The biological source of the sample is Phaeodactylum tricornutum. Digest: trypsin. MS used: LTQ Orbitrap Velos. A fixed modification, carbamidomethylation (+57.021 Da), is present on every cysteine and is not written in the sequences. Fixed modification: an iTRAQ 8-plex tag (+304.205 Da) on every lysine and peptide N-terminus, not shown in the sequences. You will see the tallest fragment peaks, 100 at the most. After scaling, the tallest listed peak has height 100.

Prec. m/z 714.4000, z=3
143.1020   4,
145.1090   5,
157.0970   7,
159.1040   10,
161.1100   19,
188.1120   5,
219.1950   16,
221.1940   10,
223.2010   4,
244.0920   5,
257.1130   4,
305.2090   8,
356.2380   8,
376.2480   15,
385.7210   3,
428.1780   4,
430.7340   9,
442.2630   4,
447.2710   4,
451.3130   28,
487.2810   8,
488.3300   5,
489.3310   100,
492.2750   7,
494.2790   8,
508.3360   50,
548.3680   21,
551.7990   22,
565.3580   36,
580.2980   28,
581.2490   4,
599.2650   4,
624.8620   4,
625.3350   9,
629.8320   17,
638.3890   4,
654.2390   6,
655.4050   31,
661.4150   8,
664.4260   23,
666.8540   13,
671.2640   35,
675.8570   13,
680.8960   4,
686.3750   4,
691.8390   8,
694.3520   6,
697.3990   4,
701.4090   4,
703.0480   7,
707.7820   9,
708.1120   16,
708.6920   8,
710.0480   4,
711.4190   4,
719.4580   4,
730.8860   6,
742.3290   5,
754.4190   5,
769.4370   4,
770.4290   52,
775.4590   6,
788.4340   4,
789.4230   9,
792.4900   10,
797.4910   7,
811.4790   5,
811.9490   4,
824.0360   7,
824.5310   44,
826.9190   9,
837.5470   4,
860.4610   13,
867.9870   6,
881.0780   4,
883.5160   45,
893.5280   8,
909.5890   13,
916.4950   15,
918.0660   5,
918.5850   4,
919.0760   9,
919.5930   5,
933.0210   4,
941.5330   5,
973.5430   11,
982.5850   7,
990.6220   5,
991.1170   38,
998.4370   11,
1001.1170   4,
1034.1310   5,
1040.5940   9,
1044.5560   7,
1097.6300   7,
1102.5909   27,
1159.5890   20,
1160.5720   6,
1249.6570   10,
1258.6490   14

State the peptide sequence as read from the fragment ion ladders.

In neutral form, the 3+ precursor at m/z 714.4000 has a mass of 2140.178 Da.

y ladder (C-terminus first), start = water + proton (19.018):
y1 451.3130: +432.2952 = K(+304.21)
y2 508.3360: +57.0230 = G
y3 655.4050: +147.0690 = F
y4 770.4290: +115.0240 = D
y5 883.5160: +113.0870 = L/I
y6 982.5850: +99.0690 = V
How far from the last y ion to MH+? 1158.60 = an unassigned stretch

Here is the b series, read from the N-terminus and starting from a proton (1.007):
b1 376.2480: +375.2407 = A with the terminal +304.21
b2 489.3310: +113.0830 = L/I
b4 701.4090: +212.0780 = possibly D + P (order not shown)
b5 788.4340: +87.0250 = S
b6 916.4950: +128.0610 = Q
b7 1044.5560: +128.0610 = Q
b8 1159.5890: +115.0330 = D
b9 1258.6490: +99.0600 = V

That gives AL[gap 212.0780]SQQDVLDFGK; these steps do not settle the rest. L is written for L/I.

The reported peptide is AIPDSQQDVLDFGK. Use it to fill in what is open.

PD weighs 212.080, for the gap of 212.0780.
Whole peptide: calculated 2140.163 Da, measured 2140.178.

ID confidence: 0.90
What each peak is: 451.3130 = y1, 508.3360 = y2, 655.4050 = y3, 770.4290 = y4, 385.7210 = y4 2+, 883.5160 = y5, 442.2630 = y5 2+, 982.5850 = y6, 826.9190 = y12 2+, 376.2480 = b1, 489.3310 = b2, 701.4090 = b4, 788.4340 = b5, 916.4950 = b6, 1044.5560 = b7, 1159.5890 = b8, 1258.6490 = b9, 428.1780 = int PDSQ, 671.2640 = int PDSQQD, 305.2090 = whole tag